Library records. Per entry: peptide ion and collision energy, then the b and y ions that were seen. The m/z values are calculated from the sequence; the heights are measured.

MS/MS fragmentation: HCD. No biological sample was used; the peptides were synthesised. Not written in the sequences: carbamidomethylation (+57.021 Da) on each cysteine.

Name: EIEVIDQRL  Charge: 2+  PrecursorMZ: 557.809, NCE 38
mz 132.102 intens 1 y1
mz 243.134 intens 15 b2
mz 288.203 intens 5 y2
mz 372.177 intens 7 b3
mz 416.262 intens 100 y3
mz 531.289 intens 41 y4
mz 644.373 intens 43 y5
mz 743.441 intens 27 y6
mz 872.484 intens 33 y7

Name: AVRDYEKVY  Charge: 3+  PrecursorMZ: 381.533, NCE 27
mz 164.111 intens 5 b3++
mz 171.113 intens 13 b2
mz 182.081 intens 66 y1
mz 221.624 intens 14 b4++
mz 281.150 intens 39 y2
mz 327.214 intens 9 b3
mz 409.245 intens 29 y3
mz 442.241 intens 43 b4
mz 481.259 intens 31 b8++
mz 486.743 intens 96 y7++
mz 536.277 intens 100 y8++
mz 538.287 intens 20 y4
mz 605.304 intens 22 b5
mz 701.350 intens 4 y5
mz 734.347 intens 36 b6
mz 816.377 intens 2 y6
mz 862.442 intens 19 b7

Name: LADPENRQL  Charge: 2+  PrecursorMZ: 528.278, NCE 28
mz 132.102 intens 2 y1
mz 185.128 intens 28 b2
mz 300.155 intens 28 b3
mz 378.704 intens 53 y6++
mz 416.262 intens 2 y3
mz 436.217 intens 23 y7++
mz 462.730 intens 2 b8++
mz 530.305 intens 11 y4
mz 659.347 intens 9 y5
mz 756.400 intens 100 y6
mz 796.395 intens 1 b7
mz 871.427 intens 47 y7
mz 924.453 intens 1 b8
mz 942.464 intens 17 y8

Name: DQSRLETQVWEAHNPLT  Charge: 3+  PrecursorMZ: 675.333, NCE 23
mz 120.066 intens 11 y1
mz 233.150 intens 1 y2
mz 244.093 intens 1 b2
mz 330.202 intens 2 y3
mz 479.733 intens 10 b8++
mz 484.235 intens 3 y8++
mz 529.267 intens 12 b9++
mz 622.307 intens 4 b10++
mz 652.341 intens 3 y6
mz 686.828 intens 2 b11++
mz 729.353 intens 3 b6
mz 781.384 intens 3 y7
mz 790.876 intens 2 b13++
mz 830.400 intens 1 b7
mz 847.898 intens 100 b14++
mz 890.952 intens 2 y15++
mz 896.424 intens 3 b15++
mz 952.966 intens 21 b16++
mz 958.459 intens 7 b8
mz 967.463 intens 6 y8
mz 1057.527 intens 6 b9
mz 1066.532 intens 1 y9

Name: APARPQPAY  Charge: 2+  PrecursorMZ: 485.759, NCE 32
mz 169.097 intens 23 b2
mz 182.081 intens 22 y1
mz 240.134 intens 3 b3
mz 253.118 intens 4 y2
mz 311.177 intens 38 b6++
mz 350.171 intens 26 y3
mz 359.703 intens 46 b7++
mz 395.222 intens 10 b8++
mz 396.235 intens 9 b4
mz 450.240 intens 8 y8++
mz 493.288 intens 9 b5
mz 575.282 intens 1 y5
mz 621.347 intens 100 b6
mz 718.399 intens 7 b7
mz 731.383 intens 3 y6
mz 789.437 intens 22 b8
mz 802.421 intens 19 y7
mz 899.473 intens 8 y8

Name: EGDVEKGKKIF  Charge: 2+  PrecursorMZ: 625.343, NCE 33
mz 166.086 intens 20 y1
mz 279.170 intens 35 y2
mz 302.098 intens 78 b3
mz 401.167 intens 35 b4
mz 407.265 intens 8 y3
mz 474.797 intens 17 y8++
mz 486.261 intens 55 b9++
mz 530.209 intens 12 b5
mz 542.803 intens 100 b10++
mz 560.822 intens 8 y10++
mz 592.382 intens 12 y5
mz 720.477 intens 22 y6
mz 843.421 intens 26 b8
mz 849.519 intens 8 y7
mz 971.516 intens 22 b9

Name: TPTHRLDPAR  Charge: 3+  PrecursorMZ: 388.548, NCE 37
mz 175.119 intens 35 y1
mz 199.108 intens 4 b2
mz 246.156 intens 2 y2
mz 343.209 intens 100 y3
mz 364.214 intens 3 y6++
mz 432.744 intens 14 y7++
mz 458.236 intens 3 y4
mz 483.267 intens 22 y8++
mz 531.794 intens 4 y9++
mz 571.320 intens 5 y5

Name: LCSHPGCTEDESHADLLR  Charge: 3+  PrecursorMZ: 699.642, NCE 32
mz 175.119 intens 13 y1
mz 274.122 intens 9 b2
mz 288.203 intens 2 y2
mz 361.154 intens 2 b3
mz 362.709 intens 17 y6++
mz 401.287 intens 16 y3
mz 406.225 intens 12 y7++
mz 470.746 intens 7 y8++
mz 498.213 intens 15 b4
mz 516.314 intens 15 y4
mz 528.259 intens 6 y9++
mz 579.221 intens 3 b10++
mz 587.351 intens 29 y5
mz 643.305 intens 2 y11++
mz 723.320 intens 3 y12++
mz 724.410 intens 17 y6
mz 751.831 intens 13 y13++
mz 755.788 intens 3 b13++
mz 800.357 intens 100 y14++
mz 811.442 intens 14 y7
mz 848.820 intens 9 b15++
mz 868.886 intens 3 y15++
mz 905.362 intens 2 b16++
mz 912.402 intens 14 y16++
mz 940.485 intens 3 y8
mz 992.418 intens 2 y17++
mz 1042.408 intens 3 b9
mz 1055.512 intens 12 y9
mz 1157.435 intens 3 b10
mz 1184.554 intens 8 y10
mz 1285.602 intens 6 y11
mz 1286.478 intens 2 b11
mz 1373.510 intens 2 b12
mz 1502.654 intens 2 y13

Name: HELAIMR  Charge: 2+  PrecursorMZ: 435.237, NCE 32
mz 175.119 intens 30 y1
mz 267.109 intens 55 b2
mz 306.159 intens 6 y2
mz 380.193 intens 5 b3
mz 419.243 intens 6 y3
mz 451.230 intens 9 b4
mz 490.281 intens 26 y4
mz 564.314 intens 6 b5
mz 603.365 intens 100 y5
mz 732.407 intens 94 y6

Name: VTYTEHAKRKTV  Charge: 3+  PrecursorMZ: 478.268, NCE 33
mz 110.071 intens 2 immonium H
mz 201.123 intens 15 b2
mz 219.134 intens 1 y2
mz 347.229 intens 2 y3
mz 366.172 intens 1 b6++
mz 420.264 intens 16 y7++
mz 484.785 intens 8 y8++
mz 503.330 intens 4 y4
mz 535.309 intens 33 y9++
mz 607.836 intens 10 b10++
mz 616.841 intens 100 y10++
mz 631.425 intens 7 y5
mz 658.359 intens 11 b11++
mz 667.365 intens 92 y11++
mz 702.462 intens 10 y6
mz 839.521 intens 6 y7
mz 968.564 intens 3 y8
mz 1069.611 intens 3 y9